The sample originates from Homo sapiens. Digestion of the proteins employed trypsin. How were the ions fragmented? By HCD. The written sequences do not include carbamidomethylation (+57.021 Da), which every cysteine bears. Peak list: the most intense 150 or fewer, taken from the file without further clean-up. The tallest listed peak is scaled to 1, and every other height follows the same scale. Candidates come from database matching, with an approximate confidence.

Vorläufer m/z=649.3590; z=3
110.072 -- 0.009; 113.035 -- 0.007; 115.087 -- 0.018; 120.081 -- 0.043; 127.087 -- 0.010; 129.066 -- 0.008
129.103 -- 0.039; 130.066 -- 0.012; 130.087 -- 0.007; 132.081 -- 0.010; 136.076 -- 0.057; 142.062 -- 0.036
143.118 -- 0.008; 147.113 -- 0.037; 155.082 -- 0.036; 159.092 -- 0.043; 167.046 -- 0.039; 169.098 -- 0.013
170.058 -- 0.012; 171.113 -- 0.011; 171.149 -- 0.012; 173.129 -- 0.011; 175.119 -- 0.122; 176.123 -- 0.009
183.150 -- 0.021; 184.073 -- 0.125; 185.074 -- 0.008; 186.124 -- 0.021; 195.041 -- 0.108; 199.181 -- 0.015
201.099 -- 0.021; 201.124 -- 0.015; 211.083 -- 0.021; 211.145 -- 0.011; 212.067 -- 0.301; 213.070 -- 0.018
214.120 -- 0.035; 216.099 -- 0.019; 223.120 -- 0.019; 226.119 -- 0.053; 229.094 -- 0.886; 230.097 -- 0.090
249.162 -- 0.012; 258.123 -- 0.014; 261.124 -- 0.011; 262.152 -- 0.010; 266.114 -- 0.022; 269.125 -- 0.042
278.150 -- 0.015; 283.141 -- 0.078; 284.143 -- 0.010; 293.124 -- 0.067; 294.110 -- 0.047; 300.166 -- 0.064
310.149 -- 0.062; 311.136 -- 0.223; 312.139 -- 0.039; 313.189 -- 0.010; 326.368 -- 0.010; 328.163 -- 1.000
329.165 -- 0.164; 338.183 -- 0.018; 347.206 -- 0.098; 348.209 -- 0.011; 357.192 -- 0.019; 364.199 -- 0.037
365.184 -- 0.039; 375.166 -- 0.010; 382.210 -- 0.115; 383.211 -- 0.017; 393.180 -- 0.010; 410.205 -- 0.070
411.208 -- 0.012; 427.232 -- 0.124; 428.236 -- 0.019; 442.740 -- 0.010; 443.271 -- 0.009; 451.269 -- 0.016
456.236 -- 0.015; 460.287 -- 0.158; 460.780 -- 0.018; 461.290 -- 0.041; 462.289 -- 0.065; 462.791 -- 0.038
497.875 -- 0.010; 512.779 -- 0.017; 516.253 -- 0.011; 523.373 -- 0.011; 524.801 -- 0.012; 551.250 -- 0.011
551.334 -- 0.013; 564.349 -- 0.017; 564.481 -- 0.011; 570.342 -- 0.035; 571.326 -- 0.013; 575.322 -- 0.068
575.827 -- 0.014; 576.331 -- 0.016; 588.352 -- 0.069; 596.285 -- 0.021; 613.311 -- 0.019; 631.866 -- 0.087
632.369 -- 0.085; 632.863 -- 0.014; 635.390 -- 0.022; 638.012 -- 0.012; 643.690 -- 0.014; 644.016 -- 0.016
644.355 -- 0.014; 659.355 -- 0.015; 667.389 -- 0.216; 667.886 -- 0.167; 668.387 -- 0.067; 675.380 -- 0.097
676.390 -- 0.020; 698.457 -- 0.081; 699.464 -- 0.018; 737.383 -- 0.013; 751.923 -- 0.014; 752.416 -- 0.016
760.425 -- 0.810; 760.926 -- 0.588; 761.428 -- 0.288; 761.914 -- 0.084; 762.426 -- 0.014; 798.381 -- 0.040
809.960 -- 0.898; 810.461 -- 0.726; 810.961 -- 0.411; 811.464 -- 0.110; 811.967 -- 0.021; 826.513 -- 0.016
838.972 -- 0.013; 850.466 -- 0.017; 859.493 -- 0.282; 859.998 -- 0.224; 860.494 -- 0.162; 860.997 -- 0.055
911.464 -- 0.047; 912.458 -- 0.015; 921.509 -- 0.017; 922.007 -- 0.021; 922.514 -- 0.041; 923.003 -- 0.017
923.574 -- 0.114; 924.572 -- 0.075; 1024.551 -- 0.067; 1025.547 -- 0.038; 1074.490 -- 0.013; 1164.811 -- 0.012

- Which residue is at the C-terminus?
  That is arginine (R).

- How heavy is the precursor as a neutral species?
  1945.055 Da, the result of (m/z minus 1.00728) times 3.

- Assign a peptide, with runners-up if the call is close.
  NNVVWALTEQRALLYR, 99%

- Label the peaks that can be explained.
  * 328.163 = b3
* 809.960 = y13 2+
* 229.094 = b2
* 760.425 = y12 2+
* 810.461 = y13 2+ M+1
* 760.926 = y12 2+ M+1
* 810.961 = y13 2+ M+2
* 212.067 = b2-NH3
* 761.428 = y12 2+ M+2
* 859.493 = y14 2+
* 859.998 = y14 2+ M+1
* 311.136 = b3-NH3
* 667.389 = y11 2+
* 667.886 = y11 2+ M+1
* 329.165 = b3 M+1
* 860.494 = y14 2+ M+2
* 427.232 = b4
* 175.119 = y1
* 811.464 = y13 2+ M+3
* 230.097 = b2 M+1
* 631.866 = y10 2+
* 632.369 = y10 2+ M+1
* 410.205 = b4-NH3
* 575.322 = y9 2+
* 668.387 = y11 2+ M+2
* 300.166 = a3
* 310.149 = b3-H2O
* 136.076 = imm(Y)
* 860.997 = y14 2+ M+3
* 159.092 = imm(W)
* 312.139 = b3-NH3 M+1
* 214.120 = int(NV)
* 635.390 = y5
* 186.124 = int(NV-CO)
* 596.285 = b5-NH3
* 201.099 = a2
* 211.083 = b2-H2O
* 357.192 = int(VWA)
* 613.311 = b5
* 428.236 = b4 M+1
* 338.183 = y2
* 213.070 = b2-NH3 M+1
* 564.349 = y4
* 576.331 = y9 2+ M+2
* 451.269 = y3
* 575.827 = y9 2+ M+1
* 258.123 = int(WA)
* 643.690 = precursor-NH3 3+
* 524.801 = y8 2+
* 411.208 = b4-NH3 M+1
* 313.189 = int(NVV)
* 176.123 = y1 M+1

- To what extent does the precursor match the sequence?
  Expected m/z 649.3584; deviation +0.9 ppm.

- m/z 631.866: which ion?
  The peak at m/z 631.866 is y10 2+: the last 10 residues (LTEQRALLYR), charge 2+.

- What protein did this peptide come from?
  Tectonin beta-propeller repeat-containing protein 2 (TECPR2, O15040), residues 944 to 959.

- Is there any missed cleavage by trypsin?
  n = 1; after R11.